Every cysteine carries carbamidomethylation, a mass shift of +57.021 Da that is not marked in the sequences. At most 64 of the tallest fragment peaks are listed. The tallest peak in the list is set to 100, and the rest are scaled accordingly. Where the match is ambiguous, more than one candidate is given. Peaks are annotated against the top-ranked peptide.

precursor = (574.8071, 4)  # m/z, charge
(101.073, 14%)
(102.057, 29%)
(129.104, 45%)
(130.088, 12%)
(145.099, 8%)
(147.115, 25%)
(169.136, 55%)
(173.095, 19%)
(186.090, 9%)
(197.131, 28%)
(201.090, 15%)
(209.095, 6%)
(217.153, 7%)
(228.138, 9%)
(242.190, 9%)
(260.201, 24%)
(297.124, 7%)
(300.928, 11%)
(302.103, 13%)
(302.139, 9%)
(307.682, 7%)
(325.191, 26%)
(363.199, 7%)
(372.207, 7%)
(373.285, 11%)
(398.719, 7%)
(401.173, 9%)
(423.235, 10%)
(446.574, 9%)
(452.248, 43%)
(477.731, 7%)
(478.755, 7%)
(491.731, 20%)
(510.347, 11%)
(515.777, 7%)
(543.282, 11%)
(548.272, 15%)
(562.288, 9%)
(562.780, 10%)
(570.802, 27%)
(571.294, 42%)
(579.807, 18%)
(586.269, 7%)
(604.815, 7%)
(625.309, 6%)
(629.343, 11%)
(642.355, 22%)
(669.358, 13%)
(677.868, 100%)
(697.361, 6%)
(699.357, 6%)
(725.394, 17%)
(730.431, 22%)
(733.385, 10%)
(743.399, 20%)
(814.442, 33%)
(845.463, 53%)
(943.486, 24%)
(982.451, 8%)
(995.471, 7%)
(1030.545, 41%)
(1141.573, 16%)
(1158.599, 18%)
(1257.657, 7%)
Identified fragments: 147.115 [y1 +K], 260.201 [y2 +I], 373.285 [y3 +I], 510.347 [y4 +H], 730.431 [y6 +GY], 242.190 [b2 +LK], 543.282 [b5 +DGE], 642.355 [b6 +V], 743.399 [b7 +T], 372.207 [b7++], 814.442 [b8 +A], 943.486 [b9 +E], 129.104 [y1-H2O], 130.088 [y1-NH3], 570.802 [y10-NH3++], 733.385 [y13-NH3++], 725.394 [b7-H2O], 363.199 [b7-H2O++], 398.719 [b8-H2O++], 302.103 [internal DGE], 302.139 [internal TAE], 325.191 [internal PVQ], 401.173 [internal DGEV], 101.073 [imm. Q], 102.057 [imm. E]
Possible sequences:
#1 LKDGEVTAEPVQGQNGYHIIK, probability 90%
Mods: none
Formula: C101H162N28O33
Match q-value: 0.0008
From protein: Foldase protein PrsA (prsA, A0AAW8RA13)
Protein positions: 204-224
Organism: Carnobacterium divergens
Observed mass: 2295.199 Da

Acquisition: The proteins had been digested by trypsin. How were the spectra acquired? On Q Exactive HF-X, using HCD.